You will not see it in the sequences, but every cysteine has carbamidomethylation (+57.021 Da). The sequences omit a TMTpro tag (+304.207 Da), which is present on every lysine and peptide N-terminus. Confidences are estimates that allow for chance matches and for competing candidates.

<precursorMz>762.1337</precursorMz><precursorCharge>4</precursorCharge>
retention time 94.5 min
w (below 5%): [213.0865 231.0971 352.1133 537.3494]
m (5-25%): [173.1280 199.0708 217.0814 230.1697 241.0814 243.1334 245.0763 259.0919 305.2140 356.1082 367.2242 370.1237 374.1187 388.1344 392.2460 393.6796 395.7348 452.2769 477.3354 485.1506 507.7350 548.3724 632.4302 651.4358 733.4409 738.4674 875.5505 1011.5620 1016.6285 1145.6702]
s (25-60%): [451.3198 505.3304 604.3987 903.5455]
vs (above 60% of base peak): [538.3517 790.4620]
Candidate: SIVEGIIEEEEEDEEGSESISK
Est. probability: 99%
Next best: none close
Modifications: only the fixed ones | Elemental formula: C116[13C]14H211N25[15N]4O53 | Calculated mass: 3044.5058 Da | Cleavages seen: 13 of 21 | Source protein: Protein phosphatase methylesterase 1 (PPME1, Q9Y570) | Measured neutral mass: 3044.506 Da | Order not fixed by the main ion series: E9-E15, G16-E18
Interpreted peaks: {"199.0708": "SE-H2O internal", "217.0814": "SE internal", "231.0971": "EE-CO internal", "241.0814": "EE-H2O internal", "243.1334": "IE internal", "245.0763": "ED internal", "259.0919": "EE internal", "305.2140": "cleaved tag", "356.1082": "EED-H2O internal", "370.1237": "EEE-H2O internal", "374.1187": "EED internal", "388.1344": "EEE internal", "392.2460": "b1+", "451.3198": "y1+", "477.3354": "a2+", "505.3304": "b2+", "538.3517": "y2+", "604.3987": "b3+", "651.4358": "y3+", "733.4409": "b4+", "738.4674": "y4+", "790.4620": "b5+", "875.5505": "a6+", "903.5455": "b6+", "1011.5620": "y7+", "1016.6285": "b7+", "1145.6702": "b8+"}

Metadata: The material is from Homo sapiens. The sample: strain: RPE1; material: cells; tmt mix: wild type and Cdh1 mutant, barasertib and untreated. The peptides result from digestion with trypsin. Setup: Orbitrap Eclipse, HCD.